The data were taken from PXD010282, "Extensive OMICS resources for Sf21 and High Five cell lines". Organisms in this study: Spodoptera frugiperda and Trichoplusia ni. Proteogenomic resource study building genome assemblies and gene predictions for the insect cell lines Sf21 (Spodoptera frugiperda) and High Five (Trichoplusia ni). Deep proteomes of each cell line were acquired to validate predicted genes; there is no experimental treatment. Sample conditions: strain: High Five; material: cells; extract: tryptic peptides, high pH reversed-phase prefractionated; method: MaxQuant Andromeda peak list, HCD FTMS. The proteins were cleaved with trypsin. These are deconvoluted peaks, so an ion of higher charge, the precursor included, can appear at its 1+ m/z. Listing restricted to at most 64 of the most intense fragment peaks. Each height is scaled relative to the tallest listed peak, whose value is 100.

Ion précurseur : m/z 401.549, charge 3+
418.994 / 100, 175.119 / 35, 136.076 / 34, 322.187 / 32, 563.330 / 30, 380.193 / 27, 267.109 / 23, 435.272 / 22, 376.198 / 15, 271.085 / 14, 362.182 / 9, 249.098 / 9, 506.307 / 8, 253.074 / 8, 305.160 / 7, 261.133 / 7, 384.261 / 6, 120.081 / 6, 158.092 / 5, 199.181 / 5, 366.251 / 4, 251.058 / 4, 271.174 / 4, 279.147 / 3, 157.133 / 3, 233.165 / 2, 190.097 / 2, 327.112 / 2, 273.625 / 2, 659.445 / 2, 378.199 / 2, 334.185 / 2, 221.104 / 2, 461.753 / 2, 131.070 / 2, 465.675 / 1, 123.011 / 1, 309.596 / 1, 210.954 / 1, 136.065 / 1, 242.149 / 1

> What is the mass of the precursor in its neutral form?
It comes to 1201.625 Da, via (m/z − 1.00728) × 3.

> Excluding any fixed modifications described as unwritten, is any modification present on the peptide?
No, nothing to report.

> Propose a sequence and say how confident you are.
EHIPYGAIFR
Confidence: secure, 99%

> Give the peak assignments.
immonium F: 120.08
immonium Y: 136.08
y1-NH3: 158.09
y1: 175.12
internal GAI: 242.15
b2-H2O: 249.10
b2: 267.11
y2-NH3: 305.16
y2: 322.19
b3-H2O: 362.18
b3: 380.19
y3: 435.27
y4: 506.31
y5: 563.33

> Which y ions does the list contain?
y1, y2, y3, y4 and y5.